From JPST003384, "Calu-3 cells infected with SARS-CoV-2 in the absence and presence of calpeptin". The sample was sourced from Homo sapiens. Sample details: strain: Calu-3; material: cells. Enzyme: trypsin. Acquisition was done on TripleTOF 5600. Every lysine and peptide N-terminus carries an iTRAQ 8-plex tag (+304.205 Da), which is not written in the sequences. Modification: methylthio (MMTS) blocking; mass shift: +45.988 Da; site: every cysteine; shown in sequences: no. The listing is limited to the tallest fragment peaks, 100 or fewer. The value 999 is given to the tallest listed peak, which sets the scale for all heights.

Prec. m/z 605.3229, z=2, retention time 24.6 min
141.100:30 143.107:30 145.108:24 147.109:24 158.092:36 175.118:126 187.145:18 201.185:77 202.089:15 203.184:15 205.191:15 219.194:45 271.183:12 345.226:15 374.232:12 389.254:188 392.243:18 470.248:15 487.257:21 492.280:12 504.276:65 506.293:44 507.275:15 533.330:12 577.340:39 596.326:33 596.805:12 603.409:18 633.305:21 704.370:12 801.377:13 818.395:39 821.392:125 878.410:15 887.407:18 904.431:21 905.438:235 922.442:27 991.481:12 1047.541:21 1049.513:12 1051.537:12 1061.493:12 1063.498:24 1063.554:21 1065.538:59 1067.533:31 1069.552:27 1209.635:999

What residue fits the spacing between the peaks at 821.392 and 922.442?
That is a gap of 101.050, so it matches threonine (T) (residue mass 101.048).

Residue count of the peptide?
A total of 8 residues.

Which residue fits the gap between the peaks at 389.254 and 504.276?
The gap amounts to 115.022; the matching residue is aspartate (D) at residue mass 115.027.

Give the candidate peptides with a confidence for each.
1. SNAEDTLR (prob. 0.99)

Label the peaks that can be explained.
158.09 = y1-NH3; 175.12 = y1; 389.25 = y3; 392.24 = b1; 487.26 = y4-NH3; 504.28 = y4; 506.29 = b2; 596.33 = prec-H2O++; 596.81 = prec-NH3++; 801.38 = y7-NH3; 818.40 = y7; 821.39 = b5; 904.43 = b6-H2O; 922.44 = b6; 1209.64 = prec

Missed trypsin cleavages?
Count: 0.

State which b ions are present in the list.
b1, b2, b5 and b6.